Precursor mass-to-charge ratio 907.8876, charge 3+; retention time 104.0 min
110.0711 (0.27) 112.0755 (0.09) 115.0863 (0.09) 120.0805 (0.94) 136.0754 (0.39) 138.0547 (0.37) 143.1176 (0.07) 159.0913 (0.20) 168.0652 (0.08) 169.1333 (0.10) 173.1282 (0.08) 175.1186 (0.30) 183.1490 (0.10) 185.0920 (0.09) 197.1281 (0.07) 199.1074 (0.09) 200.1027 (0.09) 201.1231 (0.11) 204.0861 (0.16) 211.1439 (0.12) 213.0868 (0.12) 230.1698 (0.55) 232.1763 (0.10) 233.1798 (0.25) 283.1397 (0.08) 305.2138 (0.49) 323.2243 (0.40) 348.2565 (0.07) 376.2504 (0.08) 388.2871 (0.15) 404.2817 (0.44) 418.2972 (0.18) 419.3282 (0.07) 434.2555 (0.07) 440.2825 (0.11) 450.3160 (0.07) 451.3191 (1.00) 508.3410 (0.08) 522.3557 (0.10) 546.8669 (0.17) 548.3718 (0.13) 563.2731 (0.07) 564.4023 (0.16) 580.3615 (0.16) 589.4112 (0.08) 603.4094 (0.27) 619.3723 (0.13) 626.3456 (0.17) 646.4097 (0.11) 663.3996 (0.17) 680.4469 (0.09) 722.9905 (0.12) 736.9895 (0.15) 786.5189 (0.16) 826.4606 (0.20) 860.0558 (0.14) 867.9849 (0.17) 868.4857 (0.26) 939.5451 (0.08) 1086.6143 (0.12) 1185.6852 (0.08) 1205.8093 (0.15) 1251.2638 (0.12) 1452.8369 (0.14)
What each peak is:
  451.3191 y1
  120.0805 imm. F
  305.2138 whole tag
  404.2817 b1
  136.0754 imm. Y
  603.4094 b5++
  826.4606 y4-CH4SO
  546.8669 b4++
  663.3996 y3-CH4SO
  580.3615 y2
  786.5189 b9++
  736.9895 b8++
  1205.8093 b5
  860.0558 b10++
  1452.8369 y10-CH4SO
  1086.6143 y6-CH4SO
  680.4469 b7++
  939.5451 y5-CH4SO
  1185.6852 y7-CH4SO
Interpretation: (tmtpro)-VLE(me)K(tmtpro)LPGLVFLYM(ox)EK(tmtpro) - probable, 85% or none of these - outside chance, 15%
Monoisotopic mass: 2720.6372 Da
Error: +1.4 ppm
Intensity explained: 45%
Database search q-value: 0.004
Species: Homo sapiens
Observed mass: 2720.641 Da
Residues the ladder does not order: L2-K4, P6-G7, L11-M13

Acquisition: The material is from Homo sapiens. The protease here was trypsin. Instrument: Orbitrap Exploris 480; fragmentation: HCD.